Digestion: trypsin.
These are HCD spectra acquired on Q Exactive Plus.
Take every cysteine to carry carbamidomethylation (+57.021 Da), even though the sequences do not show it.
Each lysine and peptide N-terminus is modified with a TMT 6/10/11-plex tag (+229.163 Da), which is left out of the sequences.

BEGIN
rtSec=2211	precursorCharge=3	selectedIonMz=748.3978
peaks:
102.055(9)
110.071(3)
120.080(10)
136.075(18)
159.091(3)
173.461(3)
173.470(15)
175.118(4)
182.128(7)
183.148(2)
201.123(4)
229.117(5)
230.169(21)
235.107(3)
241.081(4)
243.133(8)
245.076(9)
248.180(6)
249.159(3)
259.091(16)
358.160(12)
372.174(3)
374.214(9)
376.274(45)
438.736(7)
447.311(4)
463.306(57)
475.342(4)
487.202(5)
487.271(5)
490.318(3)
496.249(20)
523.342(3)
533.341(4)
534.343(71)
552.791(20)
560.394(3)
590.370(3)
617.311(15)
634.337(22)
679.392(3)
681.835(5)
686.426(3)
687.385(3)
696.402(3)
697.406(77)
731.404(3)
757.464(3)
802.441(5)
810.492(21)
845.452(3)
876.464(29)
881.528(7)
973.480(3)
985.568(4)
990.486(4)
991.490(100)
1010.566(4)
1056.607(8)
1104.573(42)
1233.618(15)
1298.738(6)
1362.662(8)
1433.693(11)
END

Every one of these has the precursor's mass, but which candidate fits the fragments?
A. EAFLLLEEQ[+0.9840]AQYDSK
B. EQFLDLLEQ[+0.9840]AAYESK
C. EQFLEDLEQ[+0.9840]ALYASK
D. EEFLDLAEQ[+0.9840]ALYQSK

EQFLEDLEQ[+0.9840]ALYASK, option C.

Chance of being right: 99%
Assigned peaks: Imm-E (102.06) | Imm-F (120.08) | Imm-Y (136.08) | int DL-CO (201.12) | int DL (229.12) | intact tag (230.17) | int YA (235.11) | int EQ[+0.9840]-H2O (241.08) | int LE (243.13) | int ED (245.08) | int EQ[+0.9840] (259.09) | int LED (358.16) | int LEQ[+0.9840] (372.17) | y1+ (376.27) | y2+ (463.31) | int EDLE (487.20) | b2+ (487.27) | y3+ (534.34) | b3-NH3+ (617.31) | b3+ (634.34) | y4-H2O+ (679.39) | y4+ (697.41) | y5+ (810.49) | b5+ (876.46) | y6+ (881.53) | b6-H2O+ (973.48) | b6+ (991.49) | y7+ (1010.57) | b7+ (1104.57) | b8+ (1233.62) | b9+ (1362.66) | b10+ (1433.69)